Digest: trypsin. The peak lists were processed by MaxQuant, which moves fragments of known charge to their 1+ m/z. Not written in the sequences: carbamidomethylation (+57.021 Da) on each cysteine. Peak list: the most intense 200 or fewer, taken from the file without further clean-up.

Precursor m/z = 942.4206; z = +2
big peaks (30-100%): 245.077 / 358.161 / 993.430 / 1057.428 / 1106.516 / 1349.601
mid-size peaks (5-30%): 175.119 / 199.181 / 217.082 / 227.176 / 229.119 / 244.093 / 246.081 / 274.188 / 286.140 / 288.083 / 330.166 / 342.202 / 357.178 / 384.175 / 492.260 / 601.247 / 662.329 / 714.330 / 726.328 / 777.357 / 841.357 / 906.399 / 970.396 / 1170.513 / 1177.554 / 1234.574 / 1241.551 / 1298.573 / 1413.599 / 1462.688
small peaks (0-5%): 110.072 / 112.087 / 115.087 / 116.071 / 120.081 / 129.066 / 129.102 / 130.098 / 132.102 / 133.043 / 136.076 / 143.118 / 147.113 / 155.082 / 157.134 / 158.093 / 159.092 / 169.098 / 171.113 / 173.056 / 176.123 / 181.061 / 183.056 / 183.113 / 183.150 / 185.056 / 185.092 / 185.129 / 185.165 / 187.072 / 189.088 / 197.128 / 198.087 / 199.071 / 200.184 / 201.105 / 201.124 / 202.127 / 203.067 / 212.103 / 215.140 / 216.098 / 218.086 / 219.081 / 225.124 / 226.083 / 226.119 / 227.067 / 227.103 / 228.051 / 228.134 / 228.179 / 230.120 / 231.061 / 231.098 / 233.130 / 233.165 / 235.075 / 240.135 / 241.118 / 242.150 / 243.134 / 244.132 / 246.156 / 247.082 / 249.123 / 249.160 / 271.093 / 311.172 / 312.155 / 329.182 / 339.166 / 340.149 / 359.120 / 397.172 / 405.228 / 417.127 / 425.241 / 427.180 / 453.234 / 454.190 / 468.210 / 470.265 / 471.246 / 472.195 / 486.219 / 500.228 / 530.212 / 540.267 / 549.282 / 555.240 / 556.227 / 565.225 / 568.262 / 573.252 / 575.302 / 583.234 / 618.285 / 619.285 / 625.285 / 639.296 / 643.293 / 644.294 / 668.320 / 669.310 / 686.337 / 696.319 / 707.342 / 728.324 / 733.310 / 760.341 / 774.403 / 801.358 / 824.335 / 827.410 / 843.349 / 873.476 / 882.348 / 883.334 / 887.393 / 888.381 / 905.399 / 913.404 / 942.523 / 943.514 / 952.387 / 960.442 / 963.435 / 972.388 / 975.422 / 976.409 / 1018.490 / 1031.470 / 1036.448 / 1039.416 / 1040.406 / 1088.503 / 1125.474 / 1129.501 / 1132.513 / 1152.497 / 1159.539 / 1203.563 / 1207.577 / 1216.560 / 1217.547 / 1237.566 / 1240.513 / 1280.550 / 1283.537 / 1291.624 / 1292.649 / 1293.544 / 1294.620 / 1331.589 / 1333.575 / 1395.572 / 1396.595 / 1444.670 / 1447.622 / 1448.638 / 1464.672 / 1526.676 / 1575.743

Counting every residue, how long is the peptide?
17 residues in total.

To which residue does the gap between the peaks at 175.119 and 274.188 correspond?
Subtraction gives 99.069, which matches the residue mass of valine (V) (99.068).

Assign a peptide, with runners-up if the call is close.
{"DELLDGALSEDSM[+15.9949]SMVR": "99%"}

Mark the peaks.
m/z 112.087: imm(R-NH3)
m/z 129.066: int(GA)
m/z 157.134: int(AL-CO)
m/z 158.093: y1-NH3+
m/z 173.056: int(DG)
m/z 175.119: y1+
m/z 176.123: y1+ isotope
m/z 183.113: int(LS-H2O)
m/z 185.056: int(DS-H2O)
m/z 185.129: int(AL)
m/z 199.181: int(LL-CO)
m/z 200.184: int(LL-CO) isotope
m/z 201.124: int(LS)
m/z 202.127: int(LS) isotope
m/z 203.067: int(DS)
m/z 215.140: int(EL-CO)
m/z 217.082: a2+
m/z 218.086: a2+ isotope
m/z 219.081: int(SM)
m/z 225.124: int(EL-H2O)
m/z 227.067: b2-H2O+
m/z 227.176: int(LL)
m/z 228.179: int(LL) isotope
m/z 229.119: int(LD)
m/z 230.120: int(LD) isotope
m/z 235.075: int(SM[+15.9949])
m/z 242.150: int(GAL)
m/z 243.134: int(EL)
m/z 244.093: int(DGA)
m/z 245.077: b2+
m/z 246.081: b2+ isotope
m/z 247.082: b2+ 2nd isotope
m/z 274.188: y2+
m/z 286.140: int(LDG)
m/z 329.182: int(GALS)
m/z 330.166: a3+
m/z 340.149: b3-H2O+
m/z 342.202: int(LLD)
m/z 357.178: int(LDGA)
m/z 358.161: b3+
m/z 405.228: y3+
m/z 453.234: b4-H2O+
m/z 471.246: b4+
m/z 492.260: y4+
m/z 568.262: b5-H2O+
m/z 625.285: b6-H2O+
m/z 639.296: y5+
m/z 643.293: b6+
m/z 662.329: y6-CH4SO+
m/z 686.337: a7+
m/z 696.319: b7-H2O+
m/z 714.330: b7+
m/z 726.328: y6+
m/z 777.357: y7-CH4SO+
m/z 824.335: y7-NH3+
m/z 827.410: b8+
m/z 841.357: y7+
m/z 906.399: y8-CH4SO+
m/z 952.387: y8-H2O+
m/z 970.396: y8+
m/z 993.430: y9-CH4SO+
m/z 1039.416: y9-H2O+
m/z 1040.406: y9-NH3+
m/z 1057.428: y9+
m/z 1106.516: y10-CH4SO+
m/z 1152.497: y10-H2O+
m/z 1170.513: y10+
m/z 1177.554: y11-CH4SO+
m/z 1234.574: y12-CH4SO+
m/z 1241.551: y11+
m/z 1298.573: y12+
m/z 1349.601: y13-CH4SO+
m/z 1413.599: y13+
m/z 1462.688: y14-CH4SO+
m/z 1526.676: y14+

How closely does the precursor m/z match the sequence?
Since the calculated m/z is 942.4217, the error works out to -1.2 ppm.

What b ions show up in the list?
b2, b3, b4, b6, b7 and b8.